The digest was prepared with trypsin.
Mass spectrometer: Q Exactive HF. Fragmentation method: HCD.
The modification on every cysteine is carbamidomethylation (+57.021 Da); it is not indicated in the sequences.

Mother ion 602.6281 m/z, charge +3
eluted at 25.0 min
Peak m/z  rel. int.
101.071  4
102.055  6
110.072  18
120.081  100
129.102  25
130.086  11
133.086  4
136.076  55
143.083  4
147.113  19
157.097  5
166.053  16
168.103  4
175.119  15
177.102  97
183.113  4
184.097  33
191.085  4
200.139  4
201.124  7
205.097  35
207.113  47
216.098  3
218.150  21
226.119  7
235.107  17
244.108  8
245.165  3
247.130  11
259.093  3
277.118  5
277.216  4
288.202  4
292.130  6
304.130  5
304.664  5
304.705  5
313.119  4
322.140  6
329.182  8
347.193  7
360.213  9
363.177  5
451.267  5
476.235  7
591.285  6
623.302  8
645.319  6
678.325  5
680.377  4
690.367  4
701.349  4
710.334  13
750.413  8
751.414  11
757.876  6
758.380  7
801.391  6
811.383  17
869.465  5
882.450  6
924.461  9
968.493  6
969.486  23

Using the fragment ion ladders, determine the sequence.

The precursor m/z of 602.6281 at charge 3+ translates to a neutral mass of 1804.862 Da.

y series from the C-terminal end, starting value H2O + H+ (19.018):
y1 147.113: +128.095 = K
y2 218.150: +71.037 = A
y3 347.193: +129.043 = E
y4 476.235: +129.042 = E
y5 623.302: +147.067 = F
y6 710.334: +87.032 = S
y7 811.383: +101.049 = T
y8 924.461: +113.078 = L/I
From the final y ion to the full peptide (MH+): 881.41 = an open gap

The b series goes from the N-terminus, and its starting value is a proton (1.007):
b2 205.097: +204.090 = tentatively F + G, order unknown
b3 292.130: +87.033 = S

Joining the ladders at b 292.130 and y 924.461: 590.29 = an open gap

Partial sequence: <204.090>S<590.29>LTSFEEAK. Leu and Ile weigh the same, so both are written L.

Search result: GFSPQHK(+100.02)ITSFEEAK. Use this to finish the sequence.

204.090 = GF (calculated 204.090)
590.29 = PQHK(+100.02) (calculated 590.281)
The whole peptide comes to 1804.863 Da, against 1804.862 measured.

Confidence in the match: 99%
Fragment ions: {"y1": 147.113, "y2": 218.150, "y3": 347.193, "y4": 476.235, "y5": 623.302, "y6": 710.334, "y7": 811.383, "y8": 924.461, "y10++": 645.319, "y12++": 757.876, "y13++": 801.391, "b2": 205.097, "b3": 292.130, "y1-H2O": 129.102, "y1-NH3": 130.086, "y2-H2O": 200.139, "y2-NH3": 201.124, "y3-H2O": 329.182, "a2": 177.102, "int(FS-CO)": 207.113, "int(PQ)": 226.119, "int(FS)": 235.107, "int(EE)": 259.093, "int(FE)": 277.118, "int(PQH)": 363.177, "int(PQHK(+100.02))": 591.285, "immonium Q": 101.071, "immonium E": 102.055, "immonium H": 110.072, "immonium F": 120.081, "y12++ isotope": 758.380}